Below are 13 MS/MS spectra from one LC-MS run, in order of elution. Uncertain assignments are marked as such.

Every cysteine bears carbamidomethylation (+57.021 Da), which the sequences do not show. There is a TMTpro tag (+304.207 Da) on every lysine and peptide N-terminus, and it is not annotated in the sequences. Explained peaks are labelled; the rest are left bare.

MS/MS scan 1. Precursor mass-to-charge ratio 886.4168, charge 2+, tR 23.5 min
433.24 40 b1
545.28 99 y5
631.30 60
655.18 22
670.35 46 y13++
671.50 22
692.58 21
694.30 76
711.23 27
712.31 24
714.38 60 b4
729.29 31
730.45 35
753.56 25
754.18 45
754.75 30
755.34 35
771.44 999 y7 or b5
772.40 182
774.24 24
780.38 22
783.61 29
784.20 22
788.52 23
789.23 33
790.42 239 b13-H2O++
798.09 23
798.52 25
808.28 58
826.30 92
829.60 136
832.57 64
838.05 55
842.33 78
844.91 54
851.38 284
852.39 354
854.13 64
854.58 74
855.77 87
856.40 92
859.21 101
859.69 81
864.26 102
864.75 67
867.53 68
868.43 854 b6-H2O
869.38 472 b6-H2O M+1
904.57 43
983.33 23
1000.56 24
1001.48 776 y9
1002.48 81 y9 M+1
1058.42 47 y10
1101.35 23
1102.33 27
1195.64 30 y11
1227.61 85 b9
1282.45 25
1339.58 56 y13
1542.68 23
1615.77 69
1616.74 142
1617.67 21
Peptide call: QGSHGDDPEGQNAR (confidence 0.99)
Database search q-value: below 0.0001

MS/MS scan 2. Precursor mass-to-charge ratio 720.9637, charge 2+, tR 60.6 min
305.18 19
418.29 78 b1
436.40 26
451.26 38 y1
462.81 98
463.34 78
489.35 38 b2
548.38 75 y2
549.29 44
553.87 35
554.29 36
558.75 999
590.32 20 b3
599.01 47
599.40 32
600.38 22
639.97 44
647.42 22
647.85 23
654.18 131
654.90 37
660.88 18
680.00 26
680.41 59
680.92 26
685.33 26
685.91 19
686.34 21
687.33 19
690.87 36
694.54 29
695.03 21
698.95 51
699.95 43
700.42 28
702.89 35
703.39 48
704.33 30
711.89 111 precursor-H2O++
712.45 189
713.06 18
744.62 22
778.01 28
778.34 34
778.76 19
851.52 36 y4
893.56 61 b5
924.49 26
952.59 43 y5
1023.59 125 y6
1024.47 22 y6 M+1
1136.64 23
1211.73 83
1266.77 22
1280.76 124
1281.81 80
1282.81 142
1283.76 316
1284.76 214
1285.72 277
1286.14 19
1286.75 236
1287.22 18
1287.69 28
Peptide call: LATFRPK (confidence 0.90)
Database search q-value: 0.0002

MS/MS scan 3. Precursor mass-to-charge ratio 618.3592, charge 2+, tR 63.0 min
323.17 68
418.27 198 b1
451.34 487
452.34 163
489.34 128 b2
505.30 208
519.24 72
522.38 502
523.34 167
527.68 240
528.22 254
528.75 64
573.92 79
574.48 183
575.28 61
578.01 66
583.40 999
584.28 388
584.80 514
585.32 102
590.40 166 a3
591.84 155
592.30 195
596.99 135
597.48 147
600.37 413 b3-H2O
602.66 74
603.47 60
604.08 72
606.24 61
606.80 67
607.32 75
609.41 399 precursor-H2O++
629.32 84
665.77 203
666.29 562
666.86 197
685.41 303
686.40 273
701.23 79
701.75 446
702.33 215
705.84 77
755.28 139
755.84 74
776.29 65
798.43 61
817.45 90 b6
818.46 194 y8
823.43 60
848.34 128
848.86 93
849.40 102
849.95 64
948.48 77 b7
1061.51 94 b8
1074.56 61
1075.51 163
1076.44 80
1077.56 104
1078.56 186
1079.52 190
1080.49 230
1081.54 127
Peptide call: IAEGAAMIR (confidence 0.90)
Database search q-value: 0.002

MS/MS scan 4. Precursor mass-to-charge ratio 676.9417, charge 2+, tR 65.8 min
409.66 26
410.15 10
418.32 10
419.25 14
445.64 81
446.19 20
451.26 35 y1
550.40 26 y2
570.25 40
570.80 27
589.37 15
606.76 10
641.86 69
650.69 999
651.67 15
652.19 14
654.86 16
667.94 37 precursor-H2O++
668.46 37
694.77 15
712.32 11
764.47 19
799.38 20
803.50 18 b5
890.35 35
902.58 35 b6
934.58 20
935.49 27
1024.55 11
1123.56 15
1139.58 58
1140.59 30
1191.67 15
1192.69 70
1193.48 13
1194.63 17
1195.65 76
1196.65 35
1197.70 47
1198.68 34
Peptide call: NGLTIVK (confidence 0.90)
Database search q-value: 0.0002

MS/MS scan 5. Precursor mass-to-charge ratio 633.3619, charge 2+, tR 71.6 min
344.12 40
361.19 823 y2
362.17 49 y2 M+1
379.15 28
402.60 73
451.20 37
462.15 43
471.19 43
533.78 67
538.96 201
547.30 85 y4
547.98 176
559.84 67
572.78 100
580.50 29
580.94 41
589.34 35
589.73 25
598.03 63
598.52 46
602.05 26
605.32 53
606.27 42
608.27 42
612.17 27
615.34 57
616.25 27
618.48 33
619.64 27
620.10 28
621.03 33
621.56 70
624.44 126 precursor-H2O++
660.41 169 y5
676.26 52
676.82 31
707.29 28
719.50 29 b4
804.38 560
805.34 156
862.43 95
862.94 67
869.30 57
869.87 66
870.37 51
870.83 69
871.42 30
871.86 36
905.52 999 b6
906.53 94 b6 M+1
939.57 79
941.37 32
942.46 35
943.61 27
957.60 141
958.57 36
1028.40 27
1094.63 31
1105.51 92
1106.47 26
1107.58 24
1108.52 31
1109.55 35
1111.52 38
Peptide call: TTVLADWR (confidence 0.85); else another sequence or form (confidence 0.15)
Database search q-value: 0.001

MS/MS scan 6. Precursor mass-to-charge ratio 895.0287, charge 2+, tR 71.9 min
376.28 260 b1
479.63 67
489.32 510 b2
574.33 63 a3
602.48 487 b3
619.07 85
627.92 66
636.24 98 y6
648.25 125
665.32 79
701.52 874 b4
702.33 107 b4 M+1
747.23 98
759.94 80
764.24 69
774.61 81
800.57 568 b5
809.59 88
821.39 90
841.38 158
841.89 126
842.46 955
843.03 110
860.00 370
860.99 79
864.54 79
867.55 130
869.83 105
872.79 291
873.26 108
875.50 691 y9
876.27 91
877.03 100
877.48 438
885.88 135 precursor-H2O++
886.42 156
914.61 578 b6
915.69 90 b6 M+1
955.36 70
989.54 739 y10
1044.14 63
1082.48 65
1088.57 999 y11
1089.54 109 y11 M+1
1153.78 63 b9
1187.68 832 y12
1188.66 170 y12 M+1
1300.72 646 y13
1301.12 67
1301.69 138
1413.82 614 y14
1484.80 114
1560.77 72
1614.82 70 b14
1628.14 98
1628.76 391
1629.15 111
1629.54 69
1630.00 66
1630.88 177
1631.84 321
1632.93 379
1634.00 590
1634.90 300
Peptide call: ALLVVNPAATTTSAR (confidence 0.99)
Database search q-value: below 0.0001

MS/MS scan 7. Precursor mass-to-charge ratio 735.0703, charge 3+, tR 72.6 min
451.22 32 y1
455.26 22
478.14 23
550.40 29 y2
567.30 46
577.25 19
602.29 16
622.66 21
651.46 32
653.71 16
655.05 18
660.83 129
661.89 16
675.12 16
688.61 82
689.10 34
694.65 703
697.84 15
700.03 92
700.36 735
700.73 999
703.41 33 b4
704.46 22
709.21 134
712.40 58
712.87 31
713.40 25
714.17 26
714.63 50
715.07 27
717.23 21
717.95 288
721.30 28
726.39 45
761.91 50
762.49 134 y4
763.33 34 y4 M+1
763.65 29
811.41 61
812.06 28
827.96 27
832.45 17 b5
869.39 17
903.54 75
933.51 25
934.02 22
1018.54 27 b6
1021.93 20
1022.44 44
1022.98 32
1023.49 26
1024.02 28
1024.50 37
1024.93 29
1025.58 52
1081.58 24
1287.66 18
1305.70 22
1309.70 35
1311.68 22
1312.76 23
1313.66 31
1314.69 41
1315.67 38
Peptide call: ALVDEWNATHPDVK (confidence 0.90)
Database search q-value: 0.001

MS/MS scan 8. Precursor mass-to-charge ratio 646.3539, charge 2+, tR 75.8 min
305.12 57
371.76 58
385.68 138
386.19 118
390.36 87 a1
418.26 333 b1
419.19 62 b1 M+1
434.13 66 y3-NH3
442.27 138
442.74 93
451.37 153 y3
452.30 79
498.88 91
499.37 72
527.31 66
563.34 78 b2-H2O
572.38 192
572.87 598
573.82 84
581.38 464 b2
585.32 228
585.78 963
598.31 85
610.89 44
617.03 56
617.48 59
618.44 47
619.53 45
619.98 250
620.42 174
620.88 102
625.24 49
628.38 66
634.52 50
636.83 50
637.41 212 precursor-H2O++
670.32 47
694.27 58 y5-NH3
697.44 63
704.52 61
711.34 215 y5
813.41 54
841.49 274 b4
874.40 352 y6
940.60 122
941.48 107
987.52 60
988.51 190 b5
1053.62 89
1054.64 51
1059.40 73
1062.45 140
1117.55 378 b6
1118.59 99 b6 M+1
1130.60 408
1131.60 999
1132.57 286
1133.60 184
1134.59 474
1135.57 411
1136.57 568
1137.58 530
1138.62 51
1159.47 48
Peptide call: LYPYFER (confidence 0.98)
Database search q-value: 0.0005

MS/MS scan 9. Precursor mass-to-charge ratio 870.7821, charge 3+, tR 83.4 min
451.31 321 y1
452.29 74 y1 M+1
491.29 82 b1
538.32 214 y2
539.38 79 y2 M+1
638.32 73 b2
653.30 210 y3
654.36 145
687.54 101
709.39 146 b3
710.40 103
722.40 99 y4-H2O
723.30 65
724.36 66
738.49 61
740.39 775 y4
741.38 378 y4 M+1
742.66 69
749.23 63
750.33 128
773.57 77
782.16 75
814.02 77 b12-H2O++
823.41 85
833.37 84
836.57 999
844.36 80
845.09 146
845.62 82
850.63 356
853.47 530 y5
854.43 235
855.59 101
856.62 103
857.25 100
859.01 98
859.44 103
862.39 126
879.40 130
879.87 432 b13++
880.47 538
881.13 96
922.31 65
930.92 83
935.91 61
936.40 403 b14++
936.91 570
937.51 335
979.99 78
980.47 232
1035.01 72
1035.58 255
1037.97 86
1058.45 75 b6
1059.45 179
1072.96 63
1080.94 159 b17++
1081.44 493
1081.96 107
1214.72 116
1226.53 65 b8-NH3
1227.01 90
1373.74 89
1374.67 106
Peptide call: WFAYGEGQESGQLISDSK (confidence 0.99)
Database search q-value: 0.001

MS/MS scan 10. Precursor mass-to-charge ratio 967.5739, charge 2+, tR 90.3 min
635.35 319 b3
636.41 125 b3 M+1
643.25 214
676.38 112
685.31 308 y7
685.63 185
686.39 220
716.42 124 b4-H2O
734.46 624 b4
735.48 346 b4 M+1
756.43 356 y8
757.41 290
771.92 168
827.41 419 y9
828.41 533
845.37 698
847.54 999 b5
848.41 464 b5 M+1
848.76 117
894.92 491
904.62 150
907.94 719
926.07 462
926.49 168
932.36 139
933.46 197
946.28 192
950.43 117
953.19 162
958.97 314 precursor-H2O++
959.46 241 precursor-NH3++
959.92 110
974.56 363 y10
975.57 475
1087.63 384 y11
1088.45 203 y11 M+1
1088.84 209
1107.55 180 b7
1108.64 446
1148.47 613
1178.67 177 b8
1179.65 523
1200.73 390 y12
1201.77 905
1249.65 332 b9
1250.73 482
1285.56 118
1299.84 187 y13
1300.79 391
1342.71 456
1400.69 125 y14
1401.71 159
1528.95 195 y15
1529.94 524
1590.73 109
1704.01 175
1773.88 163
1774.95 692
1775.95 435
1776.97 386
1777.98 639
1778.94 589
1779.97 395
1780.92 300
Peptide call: TQTVLLFAAPSGVIGR (confidence 0.99)
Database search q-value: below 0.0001

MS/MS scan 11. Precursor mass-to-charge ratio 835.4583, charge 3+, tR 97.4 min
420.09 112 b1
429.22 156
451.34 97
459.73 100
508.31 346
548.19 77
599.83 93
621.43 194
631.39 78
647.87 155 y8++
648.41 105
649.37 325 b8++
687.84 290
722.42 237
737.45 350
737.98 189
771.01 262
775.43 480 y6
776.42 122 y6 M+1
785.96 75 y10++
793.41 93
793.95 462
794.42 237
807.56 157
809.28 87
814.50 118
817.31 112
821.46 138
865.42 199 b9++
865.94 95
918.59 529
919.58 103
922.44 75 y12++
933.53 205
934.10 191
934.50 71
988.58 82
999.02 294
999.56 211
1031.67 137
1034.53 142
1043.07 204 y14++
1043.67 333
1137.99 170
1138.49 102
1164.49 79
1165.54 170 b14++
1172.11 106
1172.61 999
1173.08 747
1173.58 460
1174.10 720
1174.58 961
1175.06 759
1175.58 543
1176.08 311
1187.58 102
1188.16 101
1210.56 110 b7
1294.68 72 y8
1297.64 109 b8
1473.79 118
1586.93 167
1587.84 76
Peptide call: DQLSWFESKPLFGWR (confidence 0.90)
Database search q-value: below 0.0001

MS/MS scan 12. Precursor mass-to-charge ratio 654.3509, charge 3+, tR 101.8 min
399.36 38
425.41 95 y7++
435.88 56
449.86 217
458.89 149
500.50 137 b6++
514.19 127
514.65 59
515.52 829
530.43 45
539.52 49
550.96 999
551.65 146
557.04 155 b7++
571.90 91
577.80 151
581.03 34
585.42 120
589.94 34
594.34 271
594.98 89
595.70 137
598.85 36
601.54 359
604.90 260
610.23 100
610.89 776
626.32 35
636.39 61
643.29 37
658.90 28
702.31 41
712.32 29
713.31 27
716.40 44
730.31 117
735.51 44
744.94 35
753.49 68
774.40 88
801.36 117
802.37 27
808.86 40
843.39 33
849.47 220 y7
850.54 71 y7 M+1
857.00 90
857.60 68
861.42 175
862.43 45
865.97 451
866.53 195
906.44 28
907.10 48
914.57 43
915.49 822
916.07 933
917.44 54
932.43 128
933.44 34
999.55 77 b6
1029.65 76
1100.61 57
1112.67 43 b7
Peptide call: FLSFAELPEETAFR (confidence 0.60); else another sequence or form (confidence 0.40)

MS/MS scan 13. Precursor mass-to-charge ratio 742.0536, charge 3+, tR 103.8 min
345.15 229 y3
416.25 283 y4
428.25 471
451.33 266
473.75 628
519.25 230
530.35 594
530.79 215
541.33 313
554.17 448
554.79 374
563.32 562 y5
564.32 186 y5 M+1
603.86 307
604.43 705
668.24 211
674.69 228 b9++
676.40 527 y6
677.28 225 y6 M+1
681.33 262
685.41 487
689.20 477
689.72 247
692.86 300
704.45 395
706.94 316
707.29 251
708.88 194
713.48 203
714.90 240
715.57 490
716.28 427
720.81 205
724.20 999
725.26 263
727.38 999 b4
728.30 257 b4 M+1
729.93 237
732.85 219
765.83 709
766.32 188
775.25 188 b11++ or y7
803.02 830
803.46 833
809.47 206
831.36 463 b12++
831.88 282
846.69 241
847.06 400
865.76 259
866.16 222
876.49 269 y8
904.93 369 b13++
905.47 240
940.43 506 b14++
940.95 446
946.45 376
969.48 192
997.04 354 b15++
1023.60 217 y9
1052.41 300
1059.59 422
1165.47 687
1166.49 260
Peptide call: AM[Oxidation]GFPTEM[Oxidation]FTVLFALGR (confidence 0.90)
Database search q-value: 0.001

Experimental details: organism=Streptomyces formicae. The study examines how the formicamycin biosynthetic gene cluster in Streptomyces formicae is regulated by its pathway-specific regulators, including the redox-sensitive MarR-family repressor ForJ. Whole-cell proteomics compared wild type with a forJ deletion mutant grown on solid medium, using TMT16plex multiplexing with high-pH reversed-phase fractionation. Sample conditions: material: whole-cell biomass; medium: SFM agar; time: 5 days growth. Protease for the digest: trypsin. Acquisition details: instrument Orbitrap Eclipse, fragmentation CID. Low-resolution MS/MS; allow 0.5 m/z on fragment masses.